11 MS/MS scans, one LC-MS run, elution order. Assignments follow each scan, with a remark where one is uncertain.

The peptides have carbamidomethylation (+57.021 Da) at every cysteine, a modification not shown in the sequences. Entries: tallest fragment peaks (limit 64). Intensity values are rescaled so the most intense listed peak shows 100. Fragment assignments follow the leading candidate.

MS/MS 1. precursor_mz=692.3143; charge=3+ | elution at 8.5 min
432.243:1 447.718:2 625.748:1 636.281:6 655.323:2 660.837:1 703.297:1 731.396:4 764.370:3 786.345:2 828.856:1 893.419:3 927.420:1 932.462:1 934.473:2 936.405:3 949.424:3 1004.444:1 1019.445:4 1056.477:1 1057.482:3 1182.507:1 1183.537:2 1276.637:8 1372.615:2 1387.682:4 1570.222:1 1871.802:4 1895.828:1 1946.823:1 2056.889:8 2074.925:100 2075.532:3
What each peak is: y6 = 636.281, y7 +K = 764.370, y8 +E = 893.419, y9 +Y = 1056.477, y13 = 1372.615, y18 = 1946.823, b6 = 703.297, b10 = 1019.445, b11 +Y = 1182.507, b17 = 1871.802, b17^2+ = 936.405, b7-18 = 786.345, p = 2074.925
Peptide call: KGVCEETSGAYEKTDTDGK
How sure: 90%
Competing matches: n/a
Molecular formula: C84H135N23O36S | Mass error: +2.4 ppm | Bond coverage: 7 of 18

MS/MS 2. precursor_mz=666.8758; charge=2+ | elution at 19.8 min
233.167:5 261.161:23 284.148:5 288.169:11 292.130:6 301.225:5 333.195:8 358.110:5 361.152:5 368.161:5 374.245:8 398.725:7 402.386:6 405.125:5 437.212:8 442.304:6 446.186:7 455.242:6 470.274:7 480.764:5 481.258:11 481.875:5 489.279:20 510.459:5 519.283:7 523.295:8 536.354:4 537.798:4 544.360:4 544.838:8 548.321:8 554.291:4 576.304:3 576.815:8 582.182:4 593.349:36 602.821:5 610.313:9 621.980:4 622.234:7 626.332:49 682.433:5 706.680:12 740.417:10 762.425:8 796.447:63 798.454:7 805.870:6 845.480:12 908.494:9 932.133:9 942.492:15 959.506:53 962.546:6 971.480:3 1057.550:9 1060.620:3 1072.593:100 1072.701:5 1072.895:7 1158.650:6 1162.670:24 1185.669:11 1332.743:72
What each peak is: y4 = 489.279, y5 +H = 626.332, y7 +GL = 796.447, y7^2+ = 398.725, y8 +Y = 959.506, y9 +L = 1072.593, y10 +L = 1185.669, y10^2+ = 593.349, b2 +FL = 261.161, b3 +L = 374.245, b10 = 1158.650, y8-17 = 942.492, a2 = 233.167, p = 1332.743, int. GLHE = 437.212
Peptide call: FLLYGLHEGKR
How sure: 99%
Competing matches: n/a
Molecular formula: C63H97N17O15 | Mass error: +1.5 ppm | Bond coverage: 7 of 10

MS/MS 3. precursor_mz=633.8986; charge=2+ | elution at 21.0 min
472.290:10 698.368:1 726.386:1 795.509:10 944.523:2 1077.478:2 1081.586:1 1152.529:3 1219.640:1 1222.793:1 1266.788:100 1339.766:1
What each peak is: y4 = 472.290, b7 = 795.509, y6-17 = 726.386, p = 1266.788
Peptide call: LIVVVRDPVTR
How sure: 60%
Competing matches: n/a

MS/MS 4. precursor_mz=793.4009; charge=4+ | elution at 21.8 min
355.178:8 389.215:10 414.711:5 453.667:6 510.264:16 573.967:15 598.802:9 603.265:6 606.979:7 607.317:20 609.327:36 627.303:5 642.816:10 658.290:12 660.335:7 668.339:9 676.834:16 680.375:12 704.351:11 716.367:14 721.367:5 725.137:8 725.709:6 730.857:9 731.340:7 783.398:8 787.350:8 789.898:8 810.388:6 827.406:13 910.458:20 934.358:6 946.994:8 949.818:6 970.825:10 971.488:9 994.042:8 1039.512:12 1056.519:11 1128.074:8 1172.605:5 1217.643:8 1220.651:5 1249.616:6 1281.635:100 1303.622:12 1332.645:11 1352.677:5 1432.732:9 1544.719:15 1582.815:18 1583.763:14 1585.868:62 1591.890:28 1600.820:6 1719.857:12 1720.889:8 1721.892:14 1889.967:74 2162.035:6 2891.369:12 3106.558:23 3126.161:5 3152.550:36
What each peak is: y4 = 510.264, y5 +V = 609.327, y6 +A = 680.375, y7 +M[Oxidation] = 827.406, y10 +GTA = 1056.519, y12 +PQ = 1281.635, y13 +A = 1352.677, y13^2+ = 676.834, y21^3+ = 725.709, y27^3+ = 970.825, b3 +FLQ = 389.215, b10^2+ = 598.802, b14 = 1582.815, b15 +H = 1719.857, b15^3+ = 573.967, b16^3+ +V = 606.979, b17 +A = 1889.967, b22^2+ = 1172.605, y7-17 = 810.388, b11-18 = 1249.616, b14-17^2+ = 783.398, b21-18^2+ = 1128.074
Peptide call: FLQEQGHRAEATTLHVAPQGTAM[Oxidation]AVSTFR
How sure: 90%
Competing matches: n/a
Molecular formula: C137H216N42O43S | Mass error: +0.6 ppm | Bond coverage: 13 of 28

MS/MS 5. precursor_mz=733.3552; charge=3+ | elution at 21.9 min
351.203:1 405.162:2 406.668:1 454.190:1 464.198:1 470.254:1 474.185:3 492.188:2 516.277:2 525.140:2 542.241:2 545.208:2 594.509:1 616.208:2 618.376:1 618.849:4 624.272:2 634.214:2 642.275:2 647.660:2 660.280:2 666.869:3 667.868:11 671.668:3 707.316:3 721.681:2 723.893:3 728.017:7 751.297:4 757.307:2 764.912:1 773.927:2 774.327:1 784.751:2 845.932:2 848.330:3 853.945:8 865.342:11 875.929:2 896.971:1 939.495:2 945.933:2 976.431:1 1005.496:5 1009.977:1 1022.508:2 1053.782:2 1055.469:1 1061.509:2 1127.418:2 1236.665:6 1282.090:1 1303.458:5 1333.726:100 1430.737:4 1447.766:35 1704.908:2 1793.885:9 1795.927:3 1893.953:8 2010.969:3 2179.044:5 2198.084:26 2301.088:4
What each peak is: y6 = 751.297, y7 +N = 865.342, b11 = 1333.726, b12 +N = 1447.766, b14^2+ +NE = 845.932, b12-17 = 1430.737
Peptide call: QIISFDRMKLTNNEMDDK
How sure: 35%
Competing matches: n/a

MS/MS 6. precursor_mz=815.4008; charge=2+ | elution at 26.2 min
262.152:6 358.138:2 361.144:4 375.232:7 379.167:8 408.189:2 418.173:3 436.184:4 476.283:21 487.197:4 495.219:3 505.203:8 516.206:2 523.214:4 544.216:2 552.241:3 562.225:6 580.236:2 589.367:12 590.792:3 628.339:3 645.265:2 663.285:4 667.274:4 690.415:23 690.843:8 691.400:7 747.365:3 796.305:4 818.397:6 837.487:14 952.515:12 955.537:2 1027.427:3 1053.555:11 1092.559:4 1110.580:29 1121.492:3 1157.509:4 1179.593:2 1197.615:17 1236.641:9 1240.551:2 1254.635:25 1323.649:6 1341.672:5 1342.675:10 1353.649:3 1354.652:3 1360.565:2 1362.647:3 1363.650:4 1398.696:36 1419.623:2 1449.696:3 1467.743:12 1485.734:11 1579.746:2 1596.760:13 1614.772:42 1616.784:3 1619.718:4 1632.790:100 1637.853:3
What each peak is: y2 +SR = 262.152, y3 +I = 375.232, y4 +T = 476.283, y5 +L = 589.367, y6 +T = 690.415, b4 = 379.167
Peptide call: FSGSTSGNTTTLTISR
How sure: 90%
Competing matches: n/a
Molecular formula: C67H112N20O27 | Mass error: -8.3 ppm | Bond coverage: 6 of 15

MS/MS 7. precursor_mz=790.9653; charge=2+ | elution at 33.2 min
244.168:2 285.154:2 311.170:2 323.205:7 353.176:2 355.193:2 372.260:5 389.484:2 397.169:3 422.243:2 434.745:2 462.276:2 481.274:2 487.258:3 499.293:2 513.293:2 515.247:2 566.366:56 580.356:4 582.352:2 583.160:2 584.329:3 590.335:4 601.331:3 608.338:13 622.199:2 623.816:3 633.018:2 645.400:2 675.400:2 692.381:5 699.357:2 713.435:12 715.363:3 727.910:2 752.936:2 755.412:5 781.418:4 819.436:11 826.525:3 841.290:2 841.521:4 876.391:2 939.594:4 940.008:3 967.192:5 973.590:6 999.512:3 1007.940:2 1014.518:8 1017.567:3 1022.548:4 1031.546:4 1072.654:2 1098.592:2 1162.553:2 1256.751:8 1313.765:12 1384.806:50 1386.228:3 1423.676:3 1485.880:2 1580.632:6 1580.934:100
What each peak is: y5 = 608.338, y6 +F = 755.412, y7^2+ +L = 434.745, b6 = 713.435, b7 +L = 826.525, b8 +F = 973.590, y5-18 = 590.335
Peptide call: SSLRIRLFNFSLK
How sure: 90%
Competing matches: n/a
Molecular formula: C73H121N21O18 | Mass error: -2.4 ppm | Bond coverage: 3 of 12

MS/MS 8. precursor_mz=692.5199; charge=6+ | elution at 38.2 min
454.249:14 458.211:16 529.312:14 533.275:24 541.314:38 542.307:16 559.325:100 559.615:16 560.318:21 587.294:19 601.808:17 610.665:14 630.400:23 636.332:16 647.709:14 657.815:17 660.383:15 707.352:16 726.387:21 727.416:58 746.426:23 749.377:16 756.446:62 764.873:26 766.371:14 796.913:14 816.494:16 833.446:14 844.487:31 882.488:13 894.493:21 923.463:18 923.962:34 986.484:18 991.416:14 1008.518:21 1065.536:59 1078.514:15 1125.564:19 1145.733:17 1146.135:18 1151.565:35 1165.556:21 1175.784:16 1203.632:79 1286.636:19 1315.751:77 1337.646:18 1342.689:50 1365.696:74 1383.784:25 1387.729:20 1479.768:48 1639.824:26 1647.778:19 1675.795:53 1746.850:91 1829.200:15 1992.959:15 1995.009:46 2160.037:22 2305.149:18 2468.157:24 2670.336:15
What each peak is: y5 = 560.318, y7 +PV = 756.446, y9 +DH = 1008.518, y10 +G = 1065.536, y10^2+ = 533.275, y11^2+ +H = 601.808, y13^2+ +YY = 764.873, y14 +F = 1675.795, y15 +A = 1746.850, y16^2+ +V = 923.463, y17 +F = 1992.959, y18^2+ +Y = 1078.514, b5 = 559.325, b8 +VSV = 844.487, b12 = 1342.689, b13 +H = 1479.768, b18 = 1995.009, b20 +YF = 2305.149, y5-18 = 542.307, b5-18 = 541.314, b7-18 = 727.416, a8 = 816.494, y16^2+ iso1 = 923.962
Peptide call: RTLTSVSVFVDHHLAPSFYFVAFYYHGDHPVANSLR
How sure: 90%
Competing matches: n/a
Molecular formula: C195H277N51O51 | Mass error: +2.6 ppm | Bond coverage: 15 of 35

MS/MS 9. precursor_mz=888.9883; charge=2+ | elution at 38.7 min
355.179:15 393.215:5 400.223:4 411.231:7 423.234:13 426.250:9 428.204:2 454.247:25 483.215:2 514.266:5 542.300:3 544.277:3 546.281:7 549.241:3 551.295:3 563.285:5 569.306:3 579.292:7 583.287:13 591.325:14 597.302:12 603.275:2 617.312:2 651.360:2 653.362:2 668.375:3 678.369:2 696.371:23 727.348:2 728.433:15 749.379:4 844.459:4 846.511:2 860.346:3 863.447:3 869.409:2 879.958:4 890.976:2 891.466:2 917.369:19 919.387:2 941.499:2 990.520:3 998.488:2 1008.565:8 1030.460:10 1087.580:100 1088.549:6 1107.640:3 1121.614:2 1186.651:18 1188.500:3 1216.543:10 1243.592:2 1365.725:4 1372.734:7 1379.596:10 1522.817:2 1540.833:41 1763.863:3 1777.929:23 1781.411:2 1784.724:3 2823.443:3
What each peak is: y10 = 1008.565, y11 +V = 1107.640, y13 +EE = 1365.725, y8-18 = 728.433
Peptide call: IGGAIEEVYVSLGVSVGK
How sure: 60%
Competing matches: n/a

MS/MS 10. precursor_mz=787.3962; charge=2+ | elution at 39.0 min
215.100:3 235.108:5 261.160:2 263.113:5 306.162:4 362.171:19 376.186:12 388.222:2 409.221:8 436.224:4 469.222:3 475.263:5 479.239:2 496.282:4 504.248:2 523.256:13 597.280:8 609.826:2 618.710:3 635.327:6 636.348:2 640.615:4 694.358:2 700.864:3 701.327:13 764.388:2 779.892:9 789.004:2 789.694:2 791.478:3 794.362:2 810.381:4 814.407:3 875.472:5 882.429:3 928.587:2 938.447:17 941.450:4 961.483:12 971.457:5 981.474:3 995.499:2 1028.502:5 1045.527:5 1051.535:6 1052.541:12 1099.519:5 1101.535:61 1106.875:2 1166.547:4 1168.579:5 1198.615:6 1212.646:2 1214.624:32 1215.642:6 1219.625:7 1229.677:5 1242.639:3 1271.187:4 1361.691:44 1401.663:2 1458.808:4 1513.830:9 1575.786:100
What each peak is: y2 +MR = 306.162, y3 +Y = 469.222, y4 +Q = 597.280, y6 +NV = 810.381, y8 +GA = 938.447, y9 +L = 1051.535, y10 +F = 1198.615, b3 +DFL = 376.186, b4 +F = 523.256, b5 +L = 636.348, b7 +GA = 764.388, a2 = 235.108
Peptide call: DFLFLGANVQYMR
How sure: 99%
Competing matches: n/a
Molecular formula: C73H108N18O19S | Mass error: +1.2 ppm | Bond coverage: 7 of 12

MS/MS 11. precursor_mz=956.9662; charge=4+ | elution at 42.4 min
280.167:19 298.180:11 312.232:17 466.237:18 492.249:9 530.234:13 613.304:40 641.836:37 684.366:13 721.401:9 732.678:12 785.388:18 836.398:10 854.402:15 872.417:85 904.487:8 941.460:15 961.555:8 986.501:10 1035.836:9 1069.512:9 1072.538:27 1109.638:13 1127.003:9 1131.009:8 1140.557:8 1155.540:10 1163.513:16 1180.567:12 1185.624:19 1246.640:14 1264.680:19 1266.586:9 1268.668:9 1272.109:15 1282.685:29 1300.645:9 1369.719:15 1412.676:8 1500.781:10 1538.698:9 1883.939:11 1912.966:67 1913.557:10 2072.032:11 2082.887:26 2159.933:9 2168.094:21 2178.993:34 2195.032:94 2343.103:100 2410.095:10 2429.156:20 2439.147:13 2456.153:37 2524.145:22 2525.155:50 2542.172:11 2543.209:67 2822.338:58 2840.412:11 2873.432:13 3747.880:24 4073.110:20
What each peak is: y4 = 466.237, y5 +F = 613.304, y7 +TA = 785.388, y8 +S = 872.417, y10 +SI = 1072.538, y11 +L = 1185.624, y12 +P = 1282.685, y12^2+ = 641.836, y13 +S = 1369.719, y18^2+ = 986.501, b10 = 1180.567, b18 = 2082.887, b19^3+ +I = 732.678, b20 +F = 2343.103, b21 +L = 2456.153, b22 +S = 2543.209, b22^2+ = 1272.109, y8-18 = 854.402, y12-18 = 1264.680, b19-17 = 2178.993, b20-17^2+ = 1163.513, b21-17 = 2439.147, b22-18 = 2525.155, b25-18 = 2822.338, int. LSP-18 = 280.167, int. LSP = 298.180
Peptide call: FATTFYQHLADSKNDNDNIFLSPLSISTAFAM[Oxidation]TK
How sure: 90%
Competing matches: n/a
Molecular formula: C172H258N42O55S | Mass error: -1.2 ppm | Bond coverage: 13 of 33

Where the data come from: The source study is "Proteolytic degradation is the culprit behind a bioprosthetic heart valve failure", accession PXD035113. The biological material was derived from Homo sapiens. The study asks which factors drive structural valve deterioration of bioprosthetic heart valves fixed with ethylene glycol diglycidyl ether (EGDE) instead of glutaraldehyde. Proteomes of EGDE-treated bioprosthetic valves explanted because of structural valve deterioration were compared with native aortic valves excised for calcific aortic valve disease. Leaflet tissue homogenised in T-PER with protease inhibitors, acetone precipitation, urea, DTT/iodoacetamide, trypsin digestion, C18 ZipTip desalting; nanoUHPLC C18 (Bruker Fifteen column), timsTOF Pro DDA-PASEF, positive mode. Peptides were produced with trypsin as the protease.